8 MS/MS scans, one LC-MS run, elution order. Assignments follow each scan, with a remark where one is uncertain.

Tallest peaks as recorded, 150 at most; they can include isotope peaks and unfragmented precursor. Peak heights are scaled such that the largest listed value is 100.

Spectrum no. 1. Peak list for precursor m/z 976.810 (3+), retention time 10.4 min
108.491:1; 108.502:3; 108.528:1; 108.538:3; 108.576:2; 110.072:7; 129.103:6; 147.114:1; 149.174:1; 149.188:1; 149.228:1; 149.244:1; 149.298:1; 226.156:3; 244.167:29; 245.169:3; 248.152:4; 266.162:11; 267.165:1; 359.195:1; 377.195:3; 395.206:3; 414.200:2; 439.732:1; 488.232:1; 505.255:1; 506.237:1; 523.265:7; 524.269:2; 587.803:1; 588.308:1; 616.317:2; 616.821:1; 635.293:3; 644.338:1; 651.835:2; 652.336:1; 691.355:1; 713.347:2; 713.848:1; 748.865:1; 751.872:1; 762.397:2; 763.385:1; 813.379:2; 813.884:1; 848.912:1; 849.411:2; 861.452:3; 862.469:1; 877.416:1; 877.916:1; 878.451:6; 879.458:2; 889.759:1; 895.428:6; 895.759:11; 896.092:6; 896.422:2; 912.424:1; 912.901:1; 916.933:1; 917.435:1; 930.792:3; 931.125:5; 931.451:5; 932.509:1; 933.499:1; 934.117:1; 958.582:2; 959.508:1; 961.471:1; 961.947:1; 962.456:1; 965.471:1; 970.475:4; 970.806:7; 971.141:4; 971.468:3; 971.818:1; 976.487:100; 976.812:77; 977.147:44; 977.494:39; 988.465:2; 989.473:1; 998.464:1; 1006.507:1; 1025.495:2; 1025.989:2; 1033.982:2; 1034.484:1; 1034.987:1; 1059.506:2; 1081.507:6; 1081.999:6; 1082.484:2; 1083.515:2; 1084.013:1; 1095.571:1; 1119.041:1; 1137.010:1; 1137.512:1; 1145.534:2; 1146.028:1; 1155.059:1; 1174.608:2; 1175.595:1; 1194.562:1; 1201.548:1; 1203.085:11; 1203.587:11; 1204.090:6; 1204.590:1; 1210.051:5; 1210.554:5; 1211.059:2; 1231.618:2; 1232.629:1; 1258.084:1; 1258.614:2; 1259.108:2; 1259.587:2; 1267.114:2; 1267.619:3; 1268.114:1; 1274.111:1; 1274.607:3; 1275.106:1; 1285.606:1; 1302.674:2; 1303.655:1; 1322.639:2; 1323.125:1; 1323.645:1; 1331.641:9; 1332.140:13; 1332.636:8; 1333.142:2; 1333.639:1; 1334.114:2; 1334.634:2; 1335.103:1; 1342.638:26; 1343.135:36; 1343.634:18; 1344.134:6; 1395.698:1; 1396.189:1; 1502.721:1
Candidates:
  HKEQPAAVAYSGGEAEAGPAQPHREDPK with an M+1 precursor [99%]
Modified residues: none | Calculated monoisotopic mass: 2926.3958 Da | Share of listed intensity explained: 49% | Source protein: Protein translocase subunit SecA (secA, Q72DV4) | Observed mass: 2927.408 Da (M+1 peak)
Annotated peaks: y1 147.114, y2 244.167, y3 359.195, y4 488.232, y5 644.338, y7 878.451, y7++ 439.732, y8 1006.507, y10 1174.608, y10++ 587.803, y11 1231.618, y11++ 616.317, y12 1302.674, y12++ 651.835, y14 1502.721, y14++ 751.872, y18++ 916.933, y19++ 998.464, y20++ 1033.982, y21++ 1083.515, y22++ 1119.041, y24++ 1203.085, y25++ 1267.114, y26++ 1331.641, y27++ 1395.698, y27+++ 930.792, b2 266.162, b3 395.206, b4 523.265, b6 691.355, b7 762.397, b8 861.452, b9 932.509, b10 1095.571, b14++ 713.347, b15++ 748.865, b16++ 813.379, b17++ 848.912, b18++ 877.416, b20++ 961.471, b21++ 1025.495, b26++ 1342.638, y1-H2O 129.103, y2-H2O 226.156, y6-H2O 763.385, y23-H2O++ 1145.534, y24-NH3++ 1194.562, y25-H2O++ 1258.084, y25-NH3++ 1258.614, y26-H2O++ 1322.639, b2-H2O 248.152, b3-H2O 377.195, b4-H2O 505.255, b4-NH3 506.237, b19-NH3++ 917.435, b26-NH3++ 1334.114, parent-H2O+++ 970.475, internal PHRED 635.293, immonium H 110.072, y2 13C 245.169, b2 13C 267.165, b4 13C 524.269, y10++ 13C 588.308, y11++ 13C 616.821, y12++ 13C 652.336, b14++ 13C 713.848, b16++ 13C 813.884, b17++ 13C 849.411, b18++ 13C 877.916, y7 13C 879.458, y27+++ 13C 931.125, y27+++ 13C2 931.451, parent-H2O+++ 13C 970.806, parent-H2O+++ 13C2 971.141, parent-H2O+++ 13C3 971.468, b21++ 13C 1025.989, y20++ 13C 1034.484, y20++ 13C2 1034.987, y21++ 13C 1084.013, y23-H2O++ 13C 1146.028, y24++ 13C 1203.587, y24++ 13C2 1204.090, y24++ 13C3 1204.590, y11 13C 1232.629, y25-NH3++ 13C 1259.108, y25++ 13C 1267.619, y25++ 13C2 1268.114, y26++ 13C 1332.140, y26++ 13C2 1332.636, y26++ 13C3 1333.142, b26++ 13C 1343.135, b26++ 13C2 1343.634, b26++ 13C3 1344.134, y27++ 13C 1396.189

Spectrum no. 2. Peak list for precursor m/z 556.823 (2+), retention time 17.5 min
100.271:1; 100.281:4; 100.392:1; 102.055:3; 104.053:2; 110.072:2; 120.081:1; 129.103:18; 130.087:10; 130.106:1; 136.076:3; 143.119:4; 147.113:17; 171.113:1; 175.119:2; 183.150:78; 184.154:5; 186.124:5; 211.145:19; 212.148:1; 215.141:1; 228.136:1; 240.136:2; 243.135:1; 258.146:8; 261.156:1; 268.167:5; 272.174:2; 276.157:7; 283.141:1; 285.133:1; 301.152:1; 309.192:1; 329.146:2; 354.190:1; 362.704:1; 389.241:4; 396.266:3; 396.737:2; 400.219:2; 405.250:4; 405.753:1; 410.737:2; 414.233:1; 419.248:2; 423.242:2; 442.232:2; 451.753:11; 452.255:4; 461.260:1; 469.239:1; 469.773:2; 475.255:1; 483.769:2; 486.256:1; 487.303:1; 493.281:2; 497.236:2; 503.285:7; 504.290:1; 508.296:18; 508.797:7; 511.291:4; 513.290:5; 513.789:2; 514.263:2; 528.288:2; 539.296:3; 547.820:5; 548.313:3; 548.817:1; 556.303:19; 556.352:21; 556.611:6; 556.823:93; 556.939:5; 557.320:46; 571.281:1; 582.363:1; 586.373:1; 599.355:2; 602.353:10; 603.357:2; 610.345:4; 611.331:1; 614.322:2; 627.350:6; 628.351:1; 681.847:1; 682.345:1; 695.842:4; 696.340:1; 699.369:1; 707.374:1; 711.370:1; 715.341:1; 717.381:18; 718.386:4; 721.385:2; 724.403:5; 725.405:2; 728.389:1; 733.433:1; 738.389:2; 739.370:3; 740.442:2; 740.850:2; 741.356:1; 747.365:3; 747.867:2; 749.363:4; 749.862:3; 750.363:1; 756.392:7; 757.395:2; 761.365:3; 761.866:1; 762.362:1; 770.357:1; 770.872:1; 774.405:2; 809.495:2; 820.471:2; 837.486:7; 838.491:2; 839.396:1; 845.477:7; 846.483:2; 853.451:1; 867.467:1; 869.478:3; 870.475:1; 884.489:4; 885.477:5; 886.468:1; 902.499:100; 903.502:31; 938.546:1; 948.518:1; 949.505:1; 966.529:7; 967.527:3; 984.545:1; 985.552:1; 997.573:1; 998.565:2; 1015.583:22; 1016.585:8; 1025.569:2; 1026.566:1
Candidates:
  PIGKDVNLEK [99%]
Modified residues: none | Calculated monoisotopic mass: 1111.6237 Da | Share of listed intensity explained: 78% | Source protein: CDC48 cell division cycle protein family member (MMP0176, Q6M0U2) | Observed mass: 1111.631 Da | Peptide ends: one end was not made by the enzyme
Annotated peaks: y1 147.113, y2 276.157, y3 389.241, y4 503.285, y5 602.353, y6 717.381, y7 845.477, y7++ 423.242, y8 902.499, y8++ 451.753, y9 1015.583, y9++ 508.296, b2 211.145, b3 268.167, b4 396.266, b5 511.291, b7 724.403, b7++ 362.704, b8 837.486, b8++ 419.248, b9 966.529, b9++ 483.769, y1-H2O 129.103, y1-NH3 130.087, y2-H2O 258.146, y4-NH3 486.256, y6-H2O 699.369, y7-H2O++ 414.233, y8-H2O 884.489, y8-NH3 885.477, y9-H2O 997.573, y9-NH3 998.565, b5-H2O 493.281, b7-NH3 707.374, b7-NH3++ 354.190, b8-NH3++ 410.737, b9-H2O 948.518, b9-NH3 949.505, b9-NH3++ 475.255, a2 183.150, a8 809.495, parent-H2O++ 547.820, parent-NH3++ 548.313, parent++ 556.823, internal IG-CO 143.119, internal IG 171.113, internal GK 186.124, internal LE-CO 215.141, internal NL 228.136, internal LE 243.135, internal GKD 301.152, internal DVN 329.146, internal GKDV 400.219, internal DVNL 442.232, immonium E 102.055, y1-H2O 13C 130.106, a2 13C 184.154, b2 13C 212.148, y8++ 13C 452.255, y4 13C 504.290, y9++ 13C 508.797, parent-NH3++ 13C 548.817, parent++ 13C 557.320, y5 13C 603.357, y6 13C 718.386, b7 13C 725.405, b8 13C 838.491, y7 13C 846.483, y8 13C 903.502, b9 13C 967.527, y9 13C 1016.585

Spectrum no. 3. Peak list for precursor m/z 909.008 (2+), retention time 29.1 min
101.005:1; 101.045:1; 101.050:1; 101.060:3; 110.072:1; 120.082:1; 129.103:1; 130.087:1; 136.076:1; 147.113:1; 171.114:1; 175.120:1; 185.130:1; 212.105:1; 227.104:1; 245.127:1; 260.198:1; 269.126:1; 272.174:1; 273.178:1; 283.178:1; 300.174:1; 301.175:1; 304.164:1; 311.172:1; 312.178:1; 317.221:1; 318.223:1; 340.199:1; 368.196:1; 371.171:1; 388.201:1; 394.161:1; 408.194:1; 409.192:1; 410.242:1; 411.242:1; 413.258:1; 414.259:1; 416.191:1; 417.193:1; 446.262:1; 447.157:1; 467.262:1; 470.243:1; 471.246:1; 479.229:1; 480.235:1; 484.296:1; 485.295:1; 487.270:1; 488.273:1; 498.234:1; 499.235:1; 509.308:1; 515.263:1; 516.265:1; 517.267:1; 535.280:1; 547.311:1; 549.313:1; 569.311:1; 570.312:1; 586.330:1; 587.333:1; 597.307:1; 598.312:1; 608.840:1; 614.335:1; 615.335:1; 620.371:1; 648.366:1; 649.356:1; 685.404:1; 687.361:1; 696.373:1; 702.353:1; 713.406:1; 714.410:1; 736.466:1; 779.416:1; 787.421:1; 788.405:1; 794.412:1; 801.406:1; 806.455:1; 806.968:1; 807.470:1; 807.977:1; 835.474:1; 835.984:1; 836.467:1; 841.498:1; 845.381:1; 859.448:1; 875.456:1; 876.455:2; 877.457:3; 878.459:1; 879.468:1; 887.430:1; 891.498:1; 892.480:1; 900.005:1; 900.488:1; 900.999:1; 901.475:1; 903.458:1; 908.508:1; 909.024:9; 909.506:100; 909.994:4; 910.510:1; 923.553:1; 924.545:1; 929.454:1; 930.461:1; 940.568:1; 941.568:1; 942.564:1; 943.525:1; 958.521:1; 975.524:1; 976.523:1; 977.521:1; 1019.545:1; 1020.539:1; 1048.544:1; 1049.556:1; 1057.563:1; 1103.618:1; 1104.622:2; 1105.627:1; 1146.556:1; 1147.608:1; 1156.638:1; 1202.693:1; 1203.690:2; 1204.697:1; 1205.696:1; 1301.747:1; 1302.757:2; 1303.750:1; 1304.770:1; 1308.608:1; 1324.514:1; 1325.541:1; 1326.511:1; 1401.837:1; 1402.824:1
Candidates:
  FGPNVVVKVPMTTEGLK with an M+1 precursor [99%]
Modified residues: none | Calculated monoisotopic mass: 1814.9964 Da | Share of listed intensity explained: 22% | Source protein: Transaldolase, putative (DVU_1658, Q72BH8) | Observed mass: 1816.001 Da (M+1 peak)
Annotated peaks: y1 147.113, y2 260.198, y3 317.221, y4 446.262, y5 547.311, y6 648.366, y7 779.416, y8 876.455, y9 975.524, y10 1103.618, y11 1202.693, y12 1301.747, y15++ 806.455, b4 416.191, b5 515.263, b6 614.335, b7 713.406, b8 841.498, b9 940.568, b16++ 835.474, y1-H2O 129.103, y1-NH3 130.087, b5-NH3 498.234, b6-NH3 597.307, b7-NH3 696.373, b9-NH3 923.553, a4 388.201, a5 487.270, a7 685.404, parent-NH3++ 900.005, parent++ 908.508, internal GPN 269.126, internal PNV 311.172, internal GPNV 368.196, internal PNVV 410.242, internal PNVVV 509.308, immonium F 120.082, internal PNV 13C 312.178, y3 13C 318.223, internal PNVV 13C 411.242, b4 13C 417.193, a5 13C 488.273, b5-NH3 13C 499.235, b5 13C 516.265, b5 13C2 517.267, b6-NH3 13C 598.312, b6 13C 615.335, b7 13C 714.410, y8 13C 877.457, y8 13C2 878.459, y8 13C3 879.468, b9 13C 941.568, b9 13C2 942.564, y9 13C 976.523, y9 13C2 977.521, y10 13C 1104.622, y10 13C2 1105.627, y11 13C 1203.690, y11 13C2 1204.697, y11 13C3 1205.696, y12 13C 1302.757, y12 13C2 1303.750

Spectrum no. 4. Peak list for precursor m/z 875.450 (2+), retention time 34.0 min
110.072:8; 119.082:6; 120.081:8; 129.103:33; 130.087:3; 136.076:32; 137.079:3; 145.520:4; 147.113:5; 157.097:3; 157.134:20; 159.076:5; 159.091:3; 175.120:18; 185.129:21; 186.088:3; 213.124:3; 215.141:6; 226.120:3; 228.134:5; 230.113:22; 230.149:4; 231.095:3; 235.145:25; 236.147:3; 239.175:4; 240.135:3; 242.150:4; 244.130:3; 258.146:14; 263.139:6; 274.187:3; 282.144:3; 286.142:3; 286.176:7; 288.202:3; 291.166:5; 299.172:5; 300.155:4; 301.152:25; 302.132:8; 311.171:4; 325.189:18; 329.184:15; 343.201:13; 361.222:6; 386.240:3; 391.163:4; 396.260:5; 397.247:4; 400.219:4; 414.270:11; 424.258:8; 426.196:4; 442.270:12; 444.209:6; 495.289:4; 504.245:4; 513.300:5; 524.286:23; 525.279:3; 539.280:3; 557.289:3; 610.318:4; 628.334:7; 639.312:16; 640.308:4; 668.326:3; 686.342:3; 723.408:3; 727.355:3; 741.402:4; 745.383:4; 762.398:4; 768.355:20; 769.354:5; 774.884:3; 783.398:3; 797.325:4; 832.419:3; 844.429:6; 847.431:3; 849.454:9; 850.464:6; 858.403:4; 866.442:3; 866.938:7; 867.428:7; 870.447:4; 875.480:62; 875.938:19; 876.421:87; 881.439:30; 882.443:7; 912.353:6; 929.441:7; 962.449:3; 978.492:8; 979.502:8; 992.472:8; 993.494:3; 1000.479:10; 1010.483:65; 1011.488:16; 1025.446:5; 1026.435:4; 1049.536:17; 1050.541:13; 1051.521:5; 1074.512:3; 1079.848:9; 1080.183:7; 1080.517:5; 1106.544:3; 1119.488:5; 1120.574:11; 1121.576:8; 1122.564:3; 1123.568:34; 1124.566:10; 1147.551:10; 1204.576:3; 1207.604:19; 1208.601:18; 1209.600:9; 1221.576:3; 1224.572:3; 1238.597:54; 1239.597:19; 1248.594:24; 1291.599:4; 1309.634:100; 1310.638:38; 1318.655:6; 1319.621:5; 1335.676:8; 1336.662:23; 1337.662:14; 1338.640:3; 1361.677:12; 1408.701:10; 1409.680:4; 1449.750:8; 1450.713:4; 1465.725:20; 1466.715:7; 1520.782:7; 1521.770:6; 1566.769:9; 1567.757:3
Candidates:
  TQAIQ[Deamidated]SAAESTEMLLR [85%]
  TQAIQSAAESTEMLLR with an M+1 precursor [10%]
Modified residues: deamidation on Q5 | Calculated monoisotopic mass: 1748.8615 Da | Share of listed intensity explained: 16% | Observed mass: 1748.885 Da
Annotated peaks for the leading candidate: y1 175.120, y2 288.202, y7 849.454, y8 978.492, y9 1049.536, y10 1120.574, y11 1207.604, y12 1336.662, y14 1520.782, b2 230.113, b3 301.152, y7-NH3 832.419, y12-NH3 1319.621, parent-H2O++ 866.442, parent-NH3++ 866.938, y7 13C 850.464, y8 13C 979.502, y9 13C 1050.541, y10 13C 1121.576, y11 13C 1208.601, y11 13C2 1209.600, y12 13C 1337.662

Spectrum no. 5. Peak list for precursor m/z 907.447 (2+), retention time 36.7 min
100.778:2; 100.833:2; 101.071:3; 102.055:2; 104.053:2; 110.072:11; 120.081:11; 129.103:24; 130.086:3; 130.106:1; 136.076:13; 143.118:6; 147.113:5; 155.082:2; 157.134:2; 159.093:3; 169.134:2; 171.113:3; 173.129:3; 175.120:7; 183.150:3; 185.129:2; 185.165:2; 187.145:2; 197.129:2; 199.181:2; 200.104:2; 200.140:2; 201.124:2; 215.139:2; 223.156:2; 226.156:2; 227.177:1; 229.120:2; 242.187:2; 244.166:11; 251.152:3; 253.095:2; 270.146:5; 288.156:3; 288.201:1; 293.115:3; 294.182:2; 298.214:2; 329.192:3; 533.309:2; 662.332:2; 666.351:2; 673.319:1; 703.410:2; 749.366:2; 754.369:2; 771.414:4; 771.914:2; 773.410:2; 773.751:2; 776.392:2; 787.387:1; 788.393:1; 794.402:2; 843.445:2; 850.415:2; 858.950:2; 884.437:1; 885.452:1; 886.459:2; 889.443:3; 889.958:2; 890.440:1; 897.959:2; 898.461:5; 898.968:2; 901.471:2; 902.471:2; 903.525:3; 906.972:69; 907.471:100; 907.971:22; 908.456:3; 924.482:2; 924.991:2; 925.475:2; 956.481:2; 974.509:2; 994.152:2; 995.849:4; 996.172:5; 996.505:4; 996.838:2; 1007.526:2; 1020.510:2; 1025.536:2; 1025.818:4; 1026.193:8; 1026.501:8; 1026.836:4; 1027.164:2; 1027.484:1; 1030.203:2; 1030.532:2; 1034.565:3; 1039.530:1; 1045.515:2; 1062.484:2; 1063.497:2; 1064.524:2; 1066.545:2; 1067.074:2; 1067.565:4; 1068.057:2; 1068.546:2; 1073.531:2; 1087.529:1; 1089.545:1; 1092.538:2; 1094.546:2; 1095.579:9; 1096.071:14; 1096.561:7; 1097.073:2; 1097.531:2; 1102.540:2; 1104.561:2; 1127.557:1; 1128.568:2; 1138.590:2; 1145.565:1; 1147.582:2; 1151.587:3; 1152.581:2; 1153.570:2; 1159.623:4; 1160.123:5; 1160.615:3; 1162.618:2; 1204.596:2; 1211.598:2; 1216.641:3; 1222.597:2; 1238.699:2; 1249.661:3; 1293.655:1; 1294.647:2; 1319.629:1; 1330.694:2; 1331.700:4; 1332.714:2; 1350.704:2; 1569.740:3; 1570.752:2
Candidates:
  KDFEAASYLQGLMDPK with an M+1 precursor [65%]
Observed mass: 1812.879 Da (M+1 peak)
Annotated peaks: y1 147.113, y2 244.166, y8 901.471, y9 1064.524, y10 1151.587, y11 1222.597, y12 1293.655, b10 1153.570, b12++ 662.332, b14 1569.740, y1-H2O 129.103, y1-NH3 130.086, y2-H2O 226.156, y11-H2O 1204.596, y14-H2O++ 776.392, parent-H2O++ 897.959, immonium Q 101.071, immonium E 102.055, immonium M 104.053, immonium F 120.081, immonium Y 136.076, y1-H2O 13C 130.106, parent-H2O++ 13C 898.461, parent-H2O++ 13C2 898.968, y8 13C 902.471, y10 13C 1152.581, y12 13C 1294.647, b14 13C 1570.752

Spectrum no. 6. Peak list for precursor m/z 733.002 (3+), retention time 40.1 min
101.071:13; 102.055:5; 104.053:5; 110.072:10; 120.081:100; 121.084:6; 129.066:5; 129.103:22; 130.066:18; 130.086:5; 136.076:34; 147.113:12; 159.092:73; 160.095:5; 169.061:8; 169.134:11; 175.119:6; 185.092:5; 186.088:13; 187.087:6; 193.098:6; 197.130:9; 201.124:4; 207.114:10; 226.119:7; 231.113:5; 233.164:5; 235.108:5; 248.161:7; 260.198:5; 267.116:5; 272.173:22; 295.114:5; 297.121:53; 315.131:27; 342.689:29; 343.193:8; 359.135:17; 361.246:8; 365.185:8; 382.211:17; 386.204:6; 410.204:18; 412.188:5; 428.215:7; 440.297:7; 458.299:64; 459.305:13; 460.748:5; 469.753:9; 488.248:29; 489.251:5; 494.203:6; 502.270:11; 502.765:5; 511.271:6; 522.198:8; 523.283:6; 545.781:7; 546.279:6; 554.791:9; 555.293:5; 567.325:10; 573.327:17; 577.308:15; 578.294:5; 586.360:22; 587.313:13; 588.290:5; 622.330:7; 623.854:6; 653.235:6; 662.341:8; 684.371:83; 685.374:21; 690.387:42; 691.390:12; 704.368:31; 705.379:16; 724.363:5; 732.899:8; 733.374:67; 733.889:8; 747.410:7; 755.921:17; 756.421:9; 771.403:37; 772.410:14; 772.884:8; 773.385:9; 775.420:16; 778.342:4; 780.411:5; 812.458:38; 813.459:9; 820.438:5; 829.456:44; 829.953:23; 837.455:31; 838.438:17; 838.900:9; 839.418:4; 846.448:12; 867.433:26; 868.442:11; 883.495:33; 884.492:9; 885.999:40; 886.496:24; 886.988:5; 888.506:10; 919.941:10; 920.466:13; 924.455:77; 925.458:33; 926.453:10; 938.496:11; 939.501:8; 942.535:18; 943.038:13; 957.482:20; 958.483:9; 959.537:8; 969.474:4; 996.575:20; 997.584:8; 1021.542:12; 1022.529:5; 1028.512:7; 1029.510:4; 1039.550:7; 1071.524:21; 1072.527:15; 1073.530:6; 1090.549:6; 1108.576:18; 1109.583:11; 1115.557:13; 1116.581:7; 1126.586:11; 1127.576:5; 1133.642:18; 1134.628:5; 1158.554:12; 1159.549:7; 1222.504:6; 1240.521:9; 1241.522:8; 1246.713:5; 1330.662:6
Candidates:
  N[Deamidated]GWYMWDKSAWSPVSEPR [98%]
Modified residues: deamidation on N1 | Calculated monoisotopic mass: 2195.9735 Da | Share of listed intensity explained: 24% | Source protein: Uncharacterized protein (DVU_2427, Q729C4) | Observed mass: 2195.984 Da
Annotated peaks: y1 175.119, y2 272.173, y4 488.248, y5 587.313, y6 684.371, y6++ 342.689, y7 771.403, y7++ 386.204, y8 957.482, y9 1028.512, y10 1115.557, y11++ 622.330, y13++ 772.884, y15++ 919.941, b3 359.135, b4 522.198, b5 653.235, b10 1240.521, b10-H2O 1222.504, a4 494.203, immonium E 102.055, immonium M 104.053, immonium Y 136.076, immonium W 159.092, immonium W 13C 160.095, y6++ 13C 343.193, y4 13C 489.251, y6 13C 685.374, y7 13C 772.410, y13++ 13C 773.385, y8 13C 958.483, y9 13C 1029.510, b10 13C 1241.522

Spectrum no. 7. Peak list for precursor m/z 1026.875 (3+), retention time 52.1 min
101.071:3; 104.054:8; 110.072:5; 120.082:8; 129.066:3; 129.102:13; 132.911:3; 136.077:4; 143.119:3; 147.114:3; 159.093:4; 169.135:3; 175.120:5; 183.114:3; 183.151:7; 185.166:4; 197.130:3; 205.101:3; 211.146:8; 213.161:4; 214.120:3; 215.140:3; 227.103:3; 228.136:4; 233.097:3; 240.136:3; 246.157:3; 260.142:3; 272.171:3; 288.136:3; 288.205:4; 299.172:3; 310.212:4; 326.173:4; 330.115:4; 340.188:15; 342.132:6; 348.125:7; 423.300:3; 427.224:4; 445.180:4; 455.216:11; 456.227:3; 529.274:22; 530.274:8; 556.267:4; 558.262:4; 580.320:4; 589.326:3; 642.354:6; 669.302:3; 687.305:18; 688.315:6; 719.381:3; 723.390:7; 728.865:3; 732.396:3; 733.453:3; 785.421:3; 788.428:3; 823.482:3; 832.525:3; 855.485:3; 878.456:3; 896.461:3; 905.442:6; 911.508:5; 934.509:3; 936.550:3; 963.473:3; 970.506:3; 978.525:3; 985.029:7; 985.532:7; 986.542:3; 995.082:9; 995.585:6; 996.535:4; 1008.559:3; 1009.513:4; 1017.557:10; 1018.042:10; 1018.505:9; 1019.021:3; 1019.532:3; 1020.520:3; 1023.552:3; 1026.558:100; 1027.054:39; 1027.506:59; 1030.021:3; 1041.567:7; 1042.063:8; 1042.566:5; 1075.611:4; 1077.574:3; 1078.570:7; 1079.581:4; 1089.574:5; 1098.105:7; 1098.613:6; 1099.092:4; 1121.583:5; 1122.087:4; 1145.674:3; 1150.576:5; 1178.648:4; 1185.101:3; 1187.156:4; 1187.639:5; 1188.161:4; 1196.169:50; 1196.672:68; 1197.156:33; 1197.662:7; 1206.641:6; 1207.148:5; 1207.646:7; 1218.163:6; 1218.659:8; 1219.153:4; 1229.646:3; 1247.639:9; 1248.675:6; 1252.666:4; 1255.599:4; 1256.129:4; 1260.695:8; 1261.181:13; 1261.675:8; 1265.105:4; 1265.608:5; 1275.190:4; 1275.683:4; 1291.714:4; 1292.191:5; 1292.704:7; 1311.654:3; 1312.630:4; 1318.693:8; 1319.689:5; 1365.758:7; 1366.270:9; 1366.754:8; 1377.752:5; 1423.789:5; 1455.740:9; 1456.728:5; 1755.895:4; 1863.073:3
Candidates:
  MTDPLEPVILTIGELHAGTAYNVIPGEAR with an M+1 precursor [99%]
Modified residues: none | Calculated monoisotopic mass: 3076.5903 Da | Share of listed intensity explained: 38% | Source protein: Peptidase, M20/M25/M40 family (DVU_2568, Q728N5) | Observed mass: 3077.603 Da (M+1 peak)
Annotated peaks: y1 175.120, y2 246.157, y5 529.274, y6 642.354, y8 855.485, y10 1089.574, y12 1247.639, y13 1318.693, y14 1455.740, y18++ 934.509, y19++ 985.029, y20++ 1041.567, y21++ 1098.105, y23++ 1196.169, y24++ 1260.695, y26++ 1365.758, b2 233.097, b3 348.125, b4 445.180, b5 558.262, b6 687.305, b9 996.535, b24++ 1275.190, y12-H2O 1229.646, y14-H2O++ 719.381, y23-H2O++ 1187.156, y23-NH3++ 1187.639, b3-H2O 330.115, b6-H2O 669.302, a2 205.101, parent-H2O+++ 1020.520, internal DPL 326.173, internal PLE 340.188, internal PVIL 423.300, internal TDPL 427.224, internal DPLE 455.216, immonium M 104.054, immonium H 110.072, immonium Y 136.077, y5 13C 530.274, b6 13C 688.315, y19++ 13C 985.532, y20++ 13C 1042.063, y20++ 13C2 1042.566, y21++ 13C 1098.613, y23++ 13C 1196.672, b24++ 13C 1275.683, y13 13C 1319.689, y26++ 13C 1366.270

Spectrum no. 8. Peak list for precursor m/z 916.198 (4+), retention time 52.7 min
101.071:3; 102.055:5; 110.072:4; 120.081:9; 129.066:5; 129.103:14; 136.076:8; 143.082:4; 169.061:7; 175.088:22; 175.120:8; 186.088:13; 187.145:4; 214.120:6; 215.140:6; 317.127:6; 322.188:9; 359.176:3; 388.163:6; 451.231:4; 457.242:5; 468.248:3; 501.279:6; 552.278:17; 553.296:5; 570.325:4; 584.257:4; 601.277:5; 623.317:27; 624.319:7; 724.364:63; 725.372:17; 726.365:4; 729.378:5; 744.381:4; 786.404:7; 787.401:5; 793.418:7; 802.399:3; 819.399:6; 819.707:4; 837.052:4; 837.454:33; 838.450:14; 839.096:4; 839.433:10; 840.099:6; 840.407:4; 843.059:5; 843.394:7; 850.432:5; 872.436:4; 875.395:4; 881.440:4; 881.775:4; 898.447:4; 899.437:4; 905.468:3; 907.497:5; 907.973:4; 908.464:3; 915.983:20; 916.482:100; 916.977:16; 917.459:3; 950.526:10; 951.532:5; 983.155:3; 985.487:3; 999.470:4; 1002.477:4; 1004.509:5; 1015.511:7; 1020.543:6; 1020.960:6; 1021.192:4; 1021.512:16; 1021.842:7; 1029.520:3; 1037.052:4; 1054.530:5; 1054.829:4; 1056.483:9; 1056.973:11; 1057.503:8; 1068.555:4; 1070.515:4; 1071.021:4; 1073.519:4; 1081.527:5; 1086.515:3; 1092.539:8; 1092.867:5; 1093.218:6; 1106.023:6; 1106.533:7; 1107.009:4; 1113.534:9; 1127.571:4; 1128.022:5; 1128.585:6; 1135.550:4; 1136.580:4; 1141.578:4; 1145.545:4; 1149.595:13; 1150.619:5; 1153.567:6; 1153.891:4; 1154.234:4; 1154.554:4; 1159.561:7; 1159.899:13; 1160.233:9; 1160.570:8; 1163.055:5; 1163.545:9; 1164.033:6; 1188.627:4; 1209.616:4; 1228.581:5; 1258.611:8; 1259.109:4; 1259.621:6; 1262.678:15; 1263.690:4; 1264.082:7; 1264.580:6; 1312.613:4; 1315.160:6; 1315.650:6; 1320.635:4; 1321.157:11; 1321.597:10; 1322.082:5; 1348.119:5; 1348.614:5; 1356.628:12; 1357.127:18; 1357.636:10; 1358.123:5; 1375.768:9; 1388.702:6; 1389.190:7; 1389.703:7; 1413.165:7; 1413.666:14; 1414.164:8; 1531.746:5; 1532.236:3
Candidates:
  GQW[Oxidation]NVDGLFLDEEAHRVEVDGEEALLTATEFR [90%]
Modified residues: oxidation on W3 | Calculated monoisotopic mass: 3660.7332 Da | Share of listed intensity explained: 43% | Source protein: Phosphate regulon transcriptional regulatory protein PhoB (phoB, Q72D47) | Observed mass: 3660.763 Da
Annotated peaks: y1 175.120, y2 322.188, y3 451.231, y4 552.278, y5 623.317, y6 724.364, y7 837.454, y8 950.526, y10 1150.619, y13++ 726.365, y15++ 840.407, y20++ 1136.580, y22++ 1258.611, y23++ 1315.160, y24++ 1388.702, y30+++ 1159.561, b2 186.088, b3 388.163, b5 601.277, b18++ 1056.483, b19++ 1106.023, b20++ 1163.545, b24++ 1356.628, b25++ 1413.165, y16-NH3++ 881.440, y20-H2O++ 1127.571, b2-NH3 169.061, b5-NH3 584.257, b23-NH3++ 1312.613, b24-NH3++ 1348.119, internal LT-CO 187.145, internal NV 214.120, internal LT 215.140, internal W[Oxidation]N 317.127, immonium Q 101.071, immonium E 102.055, immonium H 110.072, immonium F 120.081, y5 13C 624.319, y6 13C 725.372, y7 13C 838.450, y8 13C 951.532, b19++ 13C 1106.533, y30+++ 13C 1159.899, y30+++ 13C2 1160.233, y30+++ 13C3 1160.570, y22++ 13C 1259.109, y22++ 13C2 1259.621, y23++ 13C 1315.650, b24-NH3++ 13C 1348.614, b24++ 13C 1357.127, b24++ 13C2 1357.636, b25++ 13C 1413.666, b25++ 13C2 1414.164

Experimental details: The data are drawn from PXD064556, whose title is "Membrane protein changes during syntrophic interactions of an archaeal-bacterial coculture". Species listed for the study: Nitratidesulfovibrio vulgaris str. Hildenborough and Methanococcus maripaludis S2. Sample conditions: material: whole cells; medium: CCMA medium, anaerobic, 37 °C; time: stationary phase. Proteolytic enzyme: trypsin. The mass spectrometer used was Orbitrap Exploris 480, with HCD as the fragmentation method.